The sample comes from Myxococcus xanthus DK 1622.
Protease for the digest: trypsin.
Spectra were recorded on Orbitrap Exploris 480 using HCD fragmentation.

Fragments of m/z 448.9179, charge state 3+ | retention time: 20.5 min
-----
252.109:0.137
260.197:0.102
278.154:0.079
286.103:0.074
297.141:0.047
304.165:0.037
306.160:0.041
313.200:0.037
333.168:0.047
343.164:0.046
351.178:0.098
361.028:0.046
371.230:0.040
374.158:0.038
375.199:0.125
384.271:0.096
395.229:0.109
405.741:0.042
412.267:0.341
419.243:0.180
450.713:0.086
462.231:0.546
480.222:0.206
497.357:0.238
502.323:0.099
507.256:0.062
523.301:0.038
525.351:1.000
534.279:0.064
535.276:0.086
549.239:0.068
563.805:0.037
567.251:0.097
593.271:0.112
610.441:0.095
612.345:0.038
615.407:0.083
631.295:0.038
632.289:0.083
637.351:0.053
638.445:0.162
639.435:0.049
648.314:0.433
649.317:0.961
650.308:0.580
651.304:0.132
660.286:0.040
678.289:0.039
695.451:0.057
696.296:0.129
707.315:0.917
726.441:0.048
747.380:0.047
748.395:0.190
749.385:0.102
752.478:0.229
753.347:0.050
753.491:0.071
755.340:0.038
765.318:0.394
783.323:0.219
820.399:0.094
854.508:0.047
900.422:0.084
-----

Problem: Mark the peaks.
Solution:
304.165 y2
375.199 y3
462.231 y4
593.271 y5
297.141 y5++
707.315 y7
820.399 y8
313.200 b3
412.267 b4
525.351 b5
695.451 b7
752.478 b8
632.289 y6-H2O
384.271 a4
497.357 a5

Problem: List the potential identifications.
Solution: RVGVLLGGMSAER
Conf.: high, 99%